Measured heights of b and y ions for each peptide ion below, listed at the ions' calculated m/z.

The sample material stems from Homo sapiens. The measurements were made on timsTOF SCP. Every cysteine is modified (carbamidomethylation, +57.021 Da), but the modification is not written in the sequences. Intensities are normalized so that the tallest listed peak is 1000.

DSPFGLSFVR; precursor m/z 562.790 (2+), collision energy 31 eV
• 300.119[521] (b3)
• 421.256[327] (y3)
• 447.187[218] (b4)
• 504.209[100] (b5)
• 508.288[1000] (y4)
• 617.293[294] (b6)
• 621.372[341] (y5)
• 678.393[749] (y6)
• 704.325[246] (b7)
• 825.462[564] (y7)
• 922.515[844] (y8)

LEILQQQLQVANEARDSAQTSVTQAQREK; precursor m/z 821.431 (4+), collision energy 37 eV
• 243.134[597] (b2)
• 356.218[785] (b3)
• 469.302[132] (b4)
• 523.783[931] (y9++)
• 560.315[562] (y4)
• 597.361[493] (b5)
• 631.352[521] (y5)
• 638.336[625] (y11++)
• 725.419[375] (b6)
• 759.411[417] (y6)
• 860.458[1000] (y7)
• 959.527[611] (y8)
• 966.562[625] (b8)
• 1094.620[292] (b9)
• 1095.049[62] (y20++)
• 1215.620[625] (y22++)

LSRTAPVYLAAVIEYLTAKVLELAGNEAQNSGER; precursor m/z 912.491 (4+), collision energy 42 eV
• 201.123[259] (b2)
• 229.640[61] (b4++)
• 458.272[1000] (b4)
• 529.309[415] (b5)
• 761.354[844] (y7)
• 824.459[946] (b15++)
• 1072.615[810] (b10)

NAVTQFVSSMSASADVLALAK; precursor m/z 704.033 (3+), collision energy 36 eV
• 386.203[588] (b4)
• 402.271[1000] (y4)
• 514.262[782] (b5)
• 515.355[479] (y5)
• 588.818[160] (y12++)
• 614.424[773] (y6)
• 661.330[840] (b6)
• 729.451[672] (y7)
• 760.399[899] (b7)
• 800.488[403] (y8)
• 847.431[487] (b8)
• 887.520[496] (y9)
• 958.557[403] (y10)
• 1045.589[815] (y11)

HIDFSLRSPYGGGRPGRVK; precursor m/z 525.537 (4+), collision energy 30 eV
• 251.150[400] (b2)
• 366.177[437] (b3)
• 413.754[661] (y8++)
• 435.235[400] (b7++)
• 442.265[498] (y9++)
• 459.304[316] (y4)
• 513.246[372] (b4)
• 556.357[1000] (y5)
• 572.323[386] (y11++)
• 600.278[502] (b5)
• 608.809[437] (b10++)
• 615.839[679] (y12++)
• 665.831[493] (b12++)
• 693.889[144] (y13++)
• 712.458[270] (y6)
• 713.362[340] (b6)
• 869.463[251] (b7)
• 924.995[288] (y17++)

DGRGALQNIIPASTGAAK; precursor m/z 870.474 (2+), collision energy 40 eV
• 447.256[690] (y5)
• 570.299[1000] (b6)
• 698.358[762] (b7)
• 702.378[560] (y8)
• 815.462[702] (y9)
• 1038.569[714] (b10)

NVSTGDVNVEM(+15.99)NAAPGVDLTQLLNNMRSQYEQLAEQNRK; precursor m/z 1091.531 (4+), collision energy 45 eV
• 214.119[698] (b2)
• 402.198[953] (b4)
• 417.257[577] (y3)
• 493.773[1000] (y8++)
• 574.247[309] (b6)
• 673.315[604] (b7)
• 745.395[584] (y6)
• 787.358[651] (b8)
• 886.427[570] (b9)
• 1061.526[456] (y17++)
• 1418.622[530] (b14)
• 1674.825[705] (y29++)

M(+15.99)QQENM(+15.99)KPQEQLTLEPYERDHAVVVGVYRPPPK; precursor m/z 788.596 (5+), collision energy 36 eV
• 244.166[259] (y2)
• 276.101[695] (b2)
• 379.221[621] (y6++)
• 404.160[460] (b3)
• 428.756[540] (y7++)
• 438.271[736] (y4)
• 457.266[581] (y8++)
• 506.801[793] (y9++)
• 533.202[529] (b4)
• 556.335[546] (y10++)
• 594.372[247] (y5)
• 638.768[1000] (b10++)
• 647.245[443] (b5)
• 702.798[52] (b11++)
• 709.917[569] (y13++)
• 757.436[402] (y6)
• 759.340[644] (b12++)
• 809.864[586] (b13++)
• 856.504[512] (y7)
• 913.525[391] (y8)
• 922.376[351] (b7)
• 1012.594[661] (y9)